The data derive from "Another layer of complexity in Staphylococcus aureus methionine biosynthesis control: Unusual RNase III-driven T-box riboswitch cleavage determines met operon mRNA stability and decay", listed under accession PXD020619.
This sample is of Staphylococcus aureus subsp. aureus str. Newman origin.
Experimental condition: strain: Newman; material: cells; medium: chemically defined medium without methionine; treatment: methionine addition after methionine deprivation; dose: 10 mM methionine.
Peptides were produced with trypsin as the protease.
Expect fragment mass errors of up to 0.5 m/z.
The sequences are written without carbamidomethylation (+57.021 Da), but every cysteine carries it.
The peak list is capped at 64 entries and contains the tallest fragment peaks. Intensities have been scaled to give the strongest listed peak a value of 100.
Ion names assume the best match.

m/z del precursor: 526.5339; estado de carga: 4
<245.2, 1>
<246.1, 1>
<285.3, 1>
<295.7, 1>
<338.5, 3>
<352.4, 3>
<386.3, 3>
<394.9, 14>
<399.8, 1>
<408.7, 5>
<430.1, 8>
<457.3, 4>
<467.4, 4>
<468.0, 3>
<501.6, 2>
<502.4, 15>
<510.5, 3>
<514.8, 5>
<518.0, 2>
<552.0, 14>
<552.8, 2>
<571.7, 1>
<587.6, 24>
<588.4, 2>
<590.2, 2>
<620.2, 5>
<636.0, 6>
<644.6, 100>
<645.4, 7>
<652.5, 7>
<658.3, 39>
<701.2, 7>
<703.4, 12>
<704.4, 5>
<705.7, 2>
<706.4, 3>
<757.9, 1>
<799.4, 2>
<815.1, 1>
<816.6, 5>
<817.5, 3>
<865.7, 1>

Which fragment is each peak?
502.4: y9^2 | 552.0: y10^2 | 587.6: y11^2 | 644.6: y12^2 | 430.1: y12^3 | 658.3: y18^3 | 590.2: b5 | 703.4: b6 | 352.4: b6^2 | 816.6: b7 | 408.7: b7^2 | 457.3: b4-H2O | 704.4: b6 iso1 | 817.5: b7 iso1

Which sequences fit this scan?
MNKTDLINAVAEQADLTKK
Assignment confidence: firm

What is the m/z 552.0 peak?
m/z: 552.0 | Ion: y10^2 | Description: the last 10 residues (VAEQADLTKK), charge 2+